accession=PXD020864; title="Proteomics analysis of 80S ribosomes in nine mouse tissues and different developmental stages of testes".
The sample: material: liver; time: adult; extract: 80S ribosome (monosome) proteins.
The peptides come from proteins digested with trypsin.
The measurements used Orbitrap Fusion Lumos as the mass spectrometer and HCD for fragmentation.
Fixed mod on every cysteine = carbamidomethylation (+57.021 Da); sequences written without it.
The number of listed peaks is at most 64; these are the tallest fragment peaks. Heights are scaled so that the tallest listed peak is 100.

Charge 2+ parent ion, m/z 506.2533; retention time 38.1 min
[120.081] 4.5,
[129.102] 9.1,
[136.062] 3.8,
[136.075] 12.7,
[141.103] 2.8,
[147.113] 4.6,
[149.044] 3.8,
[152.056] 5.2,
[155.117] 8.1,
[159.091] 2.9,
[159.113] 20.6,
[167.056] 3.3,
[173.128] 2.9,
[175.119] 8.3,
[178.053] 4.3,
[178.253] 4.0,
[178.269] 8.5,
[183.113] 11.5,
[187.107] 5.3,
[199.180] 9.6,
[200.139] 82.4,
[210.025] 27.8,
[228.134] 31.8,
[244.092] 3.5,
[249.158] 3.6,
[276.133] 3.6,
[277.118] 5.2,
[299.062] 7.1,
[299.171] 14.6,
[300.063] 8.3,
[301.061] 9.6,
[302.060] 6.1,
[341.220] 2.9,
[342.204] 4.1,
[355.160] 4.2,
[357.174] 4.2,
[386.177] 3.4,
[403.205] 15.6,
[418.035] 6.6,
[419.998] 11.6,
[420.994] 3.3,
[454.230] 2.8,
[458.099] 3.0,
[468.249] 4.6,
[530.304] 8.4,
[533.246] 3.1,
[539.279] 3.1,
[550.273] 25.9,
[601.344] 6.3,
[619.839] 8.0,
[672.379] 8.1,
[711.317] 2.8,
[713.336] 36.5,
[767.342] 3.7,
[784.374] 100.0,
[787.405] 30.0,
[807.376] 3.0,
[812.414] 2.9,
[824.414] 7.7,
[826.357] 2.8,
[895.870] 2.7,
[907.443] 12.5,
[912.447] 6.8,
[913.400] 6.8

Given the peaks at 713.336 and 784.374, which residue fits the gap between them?
Observed 71.038, residue mass 71.037, matched to alanine (A).

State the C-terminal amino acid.
R = arginine.

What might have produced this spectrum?
NIAYFGGNR (99%)

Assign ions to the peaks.
120.081 immonium F | 136.075 immonium Y | 175.119 y1 | 200.139 a2 | 228.134 b2 | 299.171 b3 | 357.174 y6++ | 386.177 y4-NH3 | 403.205 y4 | 533.246 y5-NH3 | 550.273 y5 | 713.336 y6 | 767.342 y7-NH3 | 784.374 y7

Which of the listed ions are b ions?
b2 and b3.

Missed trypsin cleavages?
There are none.